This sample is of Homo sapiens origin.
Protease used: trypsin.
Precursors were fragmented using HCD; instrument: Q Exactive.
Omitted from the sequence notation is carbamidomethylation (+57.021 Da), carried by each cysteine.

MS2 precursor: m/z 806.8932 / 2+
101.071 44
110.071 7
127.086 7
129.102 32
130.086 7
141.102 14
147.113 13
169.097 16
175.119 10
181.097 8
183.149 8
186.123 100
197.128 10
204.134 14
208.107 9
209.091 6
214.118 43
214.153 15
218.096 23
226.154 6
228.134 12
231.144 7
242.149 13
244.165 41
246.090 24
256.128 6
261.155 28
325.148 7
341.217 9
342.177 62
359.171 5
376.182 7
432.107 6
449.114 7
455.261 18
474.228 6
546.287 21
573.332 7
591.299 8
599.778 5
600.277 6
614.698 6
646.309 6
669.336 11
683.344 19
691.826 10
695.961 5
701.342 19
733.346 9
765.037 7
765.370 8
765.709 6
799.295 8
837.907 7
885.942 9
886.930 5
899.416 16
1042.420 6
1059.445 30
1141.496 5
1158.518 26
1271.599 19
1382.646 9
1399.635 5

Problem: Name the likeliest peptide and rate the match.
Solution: NVQLVCSEHGLDNK
Confidence in the match: 99%
Next best: -

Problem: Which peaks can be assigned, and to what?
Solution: [(101.07, "Q immonium"), (110.07, "H immonium"), (129.10, "y1-H2O"), (130.09, "y1-NH3"), (147.11, "y1"), (186.12, "a2"), (214.12, "b2"), (214.15, "internal-QL-CO"), (228.13, "internal-VQ"), (242.15, "internal-QL"), (261.16, "y2"), (325.15, "b3-NH3"), (341.22, "internal-VQL"), (342.18, "b3"), (376.18, "y3"), (455.26, "b4"), (546.29, "y5"), (683.34, "y6"), (691.83, "y12-NH3^2"), (899.42, "y8"), (1042.42, "y9-NH3"), (1059.45, "y9"), (1141.50, "y10-NH3"), (1158.52, "y10"), (1271.60, "y11"), (1382.65, "y12-NH3")]

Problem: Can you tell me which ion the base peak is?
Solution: The m/z 186.123 peak is a2, meaning the first 2 residues (NV), charge 1+, minus CO.

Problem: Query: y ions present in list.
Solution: y1, y2, y3, y5, y6, y8, y9, y10 and y11.

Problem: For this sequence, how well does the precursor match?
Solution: Theory gives m/z 806.8910; the error is then +2.7 ppm.

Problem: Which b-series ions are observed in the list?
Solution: b2, b3 and b4.